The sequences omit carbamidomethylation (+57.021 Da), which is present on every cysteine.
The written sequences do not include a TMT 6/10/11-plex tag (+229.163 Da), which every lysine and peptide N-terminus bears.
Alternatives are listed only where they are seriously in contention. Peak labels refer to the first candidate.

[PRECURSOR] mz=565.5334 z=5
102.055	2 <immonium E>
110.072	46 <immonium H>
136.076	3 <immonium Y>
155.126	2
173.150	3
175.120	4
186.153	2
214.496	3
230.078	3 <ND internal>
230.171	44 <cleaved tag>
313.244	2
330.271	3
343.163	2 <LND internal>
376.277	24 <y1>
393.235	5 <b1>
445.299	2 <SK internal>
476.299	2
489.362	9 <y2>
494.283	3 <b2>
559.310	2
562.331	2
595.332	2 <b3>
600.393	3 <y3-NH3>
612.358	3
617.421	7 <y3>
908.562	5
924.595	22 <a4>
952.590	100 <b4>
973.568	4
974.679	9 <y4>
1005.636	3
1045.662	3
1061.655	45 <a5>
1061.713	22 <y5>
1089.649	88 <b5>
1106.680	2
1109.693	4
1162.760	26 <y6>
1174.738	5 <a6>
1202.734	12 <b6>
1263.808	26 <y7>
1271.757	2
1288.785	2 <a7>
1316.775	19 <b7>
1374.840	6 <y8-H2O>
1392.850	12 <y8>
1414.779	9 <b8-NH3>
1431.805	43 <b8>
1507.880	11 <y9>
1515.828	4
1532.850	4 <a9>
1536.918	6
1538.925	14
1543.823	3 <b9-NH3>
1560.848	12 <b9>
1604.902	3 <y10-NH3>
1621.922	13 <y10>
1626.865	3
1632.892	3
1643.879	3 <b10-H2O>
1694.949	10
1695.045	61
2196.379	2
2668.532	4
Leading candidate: YTTKHLNDETTSKQIK, near certain
Modifications: only the fixed ones
Molecular formula: C114[13C]16H215N27[15N]4O37
Mass error: -0.3 ppm
Bond coverage: 15 of 15
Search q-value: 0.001
Taxon: Homo sapiens

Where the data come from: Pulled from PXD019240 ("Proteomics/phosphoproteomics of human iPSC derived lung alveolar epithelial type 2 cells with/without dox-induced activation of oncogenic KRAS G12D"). Sample organism: Homo sapiens. Conditions of this sample: strain: iPSC line with NKX2-1 GFP and SFTPC tdTomato reporters; material: iPSC-derived alveolar epithelial type 2 cells; genotype: doxycycline-inducible KRAS G12D in AAVS1; extract: whole proteome; tmt mix: doxycycline vs vehicle. Peptides were generated by digestion with trypsin. Measured on Q Exactive HF-X. Multiply charged fragments may be listed at their singly charged m/z, since the data were charge-deconvoluted.